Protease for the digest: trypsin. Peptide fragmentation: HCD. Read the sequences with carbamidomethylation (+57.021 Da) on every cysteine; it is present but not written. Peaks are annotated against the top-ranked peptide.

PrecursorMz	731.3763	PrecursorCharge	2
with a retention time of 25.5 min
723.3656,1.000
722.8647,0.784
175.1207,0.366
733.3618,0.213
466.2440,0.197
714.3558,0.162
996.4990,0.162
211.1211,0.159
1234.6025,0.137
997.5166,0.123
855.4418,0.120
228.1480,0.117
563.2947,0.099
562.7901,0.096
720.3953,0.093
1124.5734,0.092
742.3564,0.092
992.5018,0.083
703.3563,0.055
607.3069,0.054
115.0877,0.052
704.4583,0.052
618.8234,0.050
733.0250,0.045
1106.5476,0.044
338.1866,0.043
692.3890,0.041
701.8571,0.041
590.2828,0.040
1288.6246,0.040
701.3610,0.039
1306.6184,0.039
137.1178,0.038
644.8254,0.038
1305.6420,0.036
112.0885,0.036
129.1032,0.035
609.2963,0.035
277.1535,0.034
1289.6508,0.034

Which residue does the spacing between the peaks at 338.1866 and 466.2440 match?
The difference is 128.0574, which corresponds to glutamine (Q), residue mass 128.0586.

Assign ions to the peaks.
175.1207 = y1+ +R, 338.1866 = y2+ +Y, 466.2440 = y3+ +Q, 742.3564 = y5+ +FE, 855.4418 = y6+ +L, 992.5018 = y7+ +H, 1106.5476 = y8+ +N, 1234.6025 = y9+ +Q, 228.1480 = b2+ +AR, 607.3069 = b5+ +QNH, 720.3953 = b6+ +L, 996.4990 = b8+ +FE, 1124.5734 = b9+ +Q, 562.7901 = b9++, 609.2963 = y9-NH3++, 211.1211 = b2-NH3+, 590.2828 = b5-NH3+, 722.8647 = precursor-NH3++, 112.0885 = imm(R-NH3), 563.2947 = b9++ iso1, 723.3656 = precursor-NH3++ iso1

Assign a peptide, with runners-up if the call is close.
ARQNHLFEQYR, probability 0.99